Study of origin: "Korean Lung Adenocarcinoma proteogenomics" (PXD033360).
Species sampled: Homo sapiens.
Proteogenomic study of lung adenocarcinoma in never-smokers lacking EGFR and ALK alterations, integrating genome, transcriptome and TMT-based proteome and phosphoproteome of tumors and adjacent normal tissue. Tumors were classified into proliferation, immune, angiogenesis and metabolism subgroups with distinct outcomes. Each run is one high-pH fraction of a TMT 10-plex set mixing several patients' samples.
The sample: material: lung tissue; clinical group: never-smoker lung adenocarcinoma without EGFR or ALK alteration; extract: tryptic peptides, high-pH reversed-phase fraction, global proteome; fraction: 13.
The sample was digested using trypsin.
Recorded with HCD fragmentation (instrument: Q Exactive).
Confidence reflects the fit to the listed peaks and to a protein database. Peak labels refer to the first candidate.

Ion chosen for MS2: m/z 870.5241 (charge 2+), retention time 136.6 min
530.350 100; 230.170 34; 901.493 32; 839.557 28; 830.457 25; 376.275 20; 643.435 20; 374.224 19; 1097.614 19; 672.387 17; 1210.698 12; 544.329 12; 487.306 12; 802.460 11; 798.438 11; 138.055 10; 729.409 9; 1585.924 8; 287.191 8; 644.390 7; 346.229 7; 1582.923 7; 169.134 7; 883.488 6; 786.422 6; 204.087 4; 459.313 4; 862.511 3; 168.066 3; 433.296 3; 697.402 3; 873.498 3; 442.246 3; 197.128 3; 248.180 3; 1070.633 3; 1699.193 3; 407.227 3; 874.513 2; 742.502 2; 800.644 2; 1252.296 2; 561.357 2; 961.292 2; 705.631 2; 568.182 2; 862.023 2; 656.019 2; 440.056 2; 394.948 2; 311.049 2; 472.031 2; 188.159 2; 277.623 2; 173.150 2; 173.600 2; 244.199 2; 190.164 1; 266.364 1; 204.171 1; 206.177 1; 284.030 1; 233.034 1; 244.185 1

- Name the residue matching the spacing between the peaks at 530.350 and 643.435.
  Peak-to-peak difference 113.085; matches leucine or isoleucine (L/I), residue mass 113.084.

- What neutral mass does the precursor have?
  First m/z − 1.00728, then × 2: 1739.034 Da.

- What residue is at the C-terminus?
  Lysine, K.

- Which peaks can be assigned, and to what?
  376.275 -> y1 +K(tmt), 433.296 -> y2 +G, 530.350 -> y3 +P, 643.435 -> y4 +L, 742.502 -> y5 +V, 839.557 -> y6 +P, 287.191 -> b1 +(tmt)-G, 374.224 -> b2 +S, 487.306 -> b3 +L, 544.329 -> b4 +G, 672.387 -> b5 +Q, 729.409 -> b6 +G, 830.457 -> b7 +T, 901.493 -> b8 +A, 1097.614 -> b10 +PV, 1210.698 -> b11 +L, 883.488 -> b8-H2O, 346.229 -> a2, 459.313 -> a3, 644.390 -> a5, 802.460 -> a7, 873.498 -> a8, 169.134 -> int(PV-CO), 197.128 -> int(PV), 230.170 -> intact tag

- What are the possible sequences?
  1) (tmt)-GSLGQGTAPVLPGK(tmt): firm

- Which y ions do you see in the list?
  y1, y2, y3, y4, y5 and y6.

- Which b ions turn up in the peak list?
  b1, b2, b3, b4, b5, b6, b7, b8, b10 and b11.

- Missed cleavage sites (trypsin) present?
  The peptide contains none.

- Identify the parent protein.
  Treacle protein (TCOF1, Q13428), residues 733 to 746.